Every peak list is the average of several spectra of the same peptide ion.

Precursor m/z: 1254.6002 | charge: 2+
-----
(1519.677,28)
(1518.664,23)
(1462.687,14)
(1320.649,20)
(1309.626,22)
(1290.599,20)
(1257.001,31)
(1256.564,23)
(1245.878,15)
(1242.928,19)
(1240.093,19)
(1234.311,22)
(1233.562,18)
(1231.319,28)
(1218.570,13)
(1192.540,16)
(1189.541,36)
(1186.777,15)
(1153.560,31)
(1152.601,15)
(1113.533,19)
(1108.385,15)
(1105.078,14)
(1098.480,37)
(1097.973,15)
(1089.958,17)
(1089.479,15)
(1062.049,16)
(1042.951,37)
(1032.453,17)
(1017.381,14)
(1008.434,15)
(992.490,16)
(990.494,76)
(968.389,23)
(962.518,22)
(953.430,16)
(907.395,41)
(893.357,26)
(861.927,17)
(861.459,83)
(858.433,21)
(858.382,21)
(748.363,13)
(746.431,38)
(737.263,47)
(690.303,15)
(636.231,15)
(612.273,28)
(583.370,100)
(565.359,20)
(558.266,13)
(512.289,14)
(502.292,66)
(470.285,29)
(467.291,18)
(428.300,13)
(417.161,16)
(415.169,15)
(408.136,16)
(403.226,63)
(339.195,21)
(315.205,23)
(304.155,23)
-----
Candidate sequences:
#1 SLIIGVYDEPMTPGQC[Carbamidomethyl]NMVVER - high
Calculated monoisotopic mass: 2507.1859 Da
Matched intensity: 47%
Protein's organism: Zea mays
Fragment assignments:
304.16	y2
403.23	y3
408.14	int YDE
502.29	y4
565.36	b6-H2O
583.37	b6
612.27	int PMTPGQ
746.43	b7
861.46	b8
907.40	y7
990.49	b9
1032.45	y18-H2O 2+
1089.48	y19-NH3 2+
1097.97	y19 2+
1098.48	y19 2+ iso1
1189.54	y10
1218.57	b11
1290.60	y11
1518.66	y13
1519.68	y13 iso1

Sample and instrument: The sample analysed here came from Zea mays. Fragmentation was done with CID.